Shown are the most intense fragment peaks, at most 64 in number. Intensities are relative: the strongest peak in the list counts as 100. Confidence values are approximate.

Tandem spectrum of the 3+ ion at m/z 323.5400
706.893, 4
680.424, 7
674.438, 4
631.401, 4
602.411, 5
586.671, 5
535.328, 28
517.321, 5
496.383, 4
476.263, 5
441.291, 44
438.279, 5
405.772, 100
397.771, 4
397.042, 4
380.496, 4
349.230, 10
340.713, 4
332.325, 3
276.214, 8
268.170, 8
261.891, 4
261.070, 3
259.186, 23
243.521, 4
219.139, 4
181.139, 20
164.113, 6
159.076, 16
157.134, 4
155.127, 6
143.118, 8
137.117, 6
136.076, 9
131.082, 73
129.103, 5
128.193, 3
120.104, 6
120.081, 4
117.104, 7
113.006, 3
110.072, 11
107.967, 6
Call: SALR[Label:13C(6)]PSGLR[Label:13C(6)] (confidence 99%)
Modifications: a heavy SILAC label on R4 and a heavy SILAC label on R9
Molecular formula: C28[13C]12H73N15O12
Calculated mass: 967.5966 Da
Mass error: +1.6 ppm
Organism: Homo sapiens
Interpreted peaks:
706.893, 4 [unassigned]
680.424, 7 [y6-NH3]
674.438, 4 [unassigned]
631.401, 4 [unassigned]
602.411, 5 [unassigned]
586.671, 5 [unassigned]
535.328, 28 [y5]
517.321, 5 [y5-H2O]
496.383, 4 [unassigned]
476.263, 5 [unassigned]
441.291, 44 [y8++]
438.279, 5 [y4]
405.772, 100 [y7++]
397.771, 4 [unassigned]
397.042, 4 [unassigned]
380.496, 4 [unassigned]
349.230, 10 [y6++]
340.713, 4 [y6-NH3++]
332.325, 3 [unassigned]
276.214, 8 [y2-H2O]
268.170, 8 [y5++]
261.891, 4 [unassigned]
261.070, 3 [unassigned]
259.186, 23 [unassigned]
243.521, 4 [unassigned]
219.139, 4 [unassigned]
181.139, 20 [y1]
164.113, 6 [y1-NH3]
159.076, 16 [b2]
157.134, 4 [unassigned]
155.127, 6 [unassigned]
143.118, 8 [unassigned]
137.117, 6 [unassigned]
136.076, 9 [unassigned]
131.082, 73 [a2]
129.103, 5 [unassigned]
128.193, 3 [unassigned]
120.104, 6 [unassigned]
120.081, 4 [unassigned]
117.104, 7 [unassigned]
113.006, 3 [unassigned]
110.072, 11 [unassigned]
107.967, 6 [unassigned]

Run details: organism=Homo sapiens. Quantitative proteomic characterization of stomach (gastric) cancer cell lines using a SILAC-labelled reference proteome as an internal standard. Several gastric cancer cell lines (SNU-1, SNU-5, SNU-16, MKN-45, MKN-74) were analysed with replicates and peptide fractionation. Protease: trypsin. The fragmentation method was HCD, and the measurements were made on Q Exactive.